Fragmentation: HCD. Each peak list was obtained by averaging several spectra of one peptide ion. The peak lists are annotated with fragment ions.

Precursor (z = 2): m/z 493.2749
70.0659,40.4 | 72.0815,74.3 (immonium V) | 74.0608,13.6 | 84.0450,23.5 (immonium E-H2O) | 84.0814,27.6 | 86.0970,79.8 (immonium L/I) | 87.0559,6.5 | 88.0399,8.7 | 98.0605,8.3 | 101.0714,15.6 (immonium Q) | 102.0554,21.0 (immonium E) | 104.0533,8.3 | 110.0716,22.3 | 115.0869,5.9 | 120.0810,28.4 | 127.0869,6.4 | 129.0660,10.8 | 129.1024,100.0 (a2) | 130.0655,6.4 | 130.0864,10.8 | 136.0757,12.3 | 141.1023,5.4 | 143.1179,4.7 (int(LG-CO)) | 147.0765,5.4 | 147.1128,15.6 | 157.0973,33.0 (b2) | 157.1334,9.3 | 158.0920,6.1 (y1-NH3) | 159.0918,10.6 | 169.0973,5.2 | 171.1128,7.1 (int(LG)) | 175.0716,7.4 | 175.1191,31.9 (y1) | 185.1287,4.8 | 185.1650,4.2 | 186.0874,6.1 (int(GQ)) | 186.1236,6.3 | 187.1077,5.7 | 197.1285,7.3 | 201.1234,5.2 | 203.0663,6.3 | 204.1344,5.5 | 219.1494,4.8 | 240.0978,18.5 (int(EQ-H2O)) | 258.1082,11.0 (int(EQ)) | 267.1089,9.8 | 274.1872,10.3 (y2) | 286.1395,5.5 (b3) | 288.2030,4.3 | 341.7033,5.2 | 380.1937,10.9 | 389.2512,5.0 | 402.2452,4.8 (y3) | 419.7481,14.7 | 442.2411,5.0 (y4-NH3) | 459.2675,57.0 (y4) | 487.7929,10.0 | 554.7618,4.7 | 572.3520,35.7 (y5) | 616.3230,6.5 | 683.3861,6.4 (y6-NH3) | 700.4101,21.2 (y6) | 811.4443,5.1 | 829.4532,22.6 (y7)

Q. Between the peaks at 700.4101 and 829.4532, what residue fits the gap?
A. Taking the difference yields 129.0431, in agreement with glutamate (E), residue mass 129.0426.

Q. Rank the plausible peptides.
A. GVEQLGQVR (confidence 99%)

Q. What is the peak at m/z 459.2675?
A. That's y4 at m/z 459.2675, in other words the last 4 residues (GQVR), charge 1+.

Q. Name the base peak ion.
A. The peak at m/z 129.1024 is a2: the first 2 residues (GV), charge 1+, minus CO.

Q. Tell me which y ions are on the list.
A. y1, y2, y3, y4, y5, y6 and y7.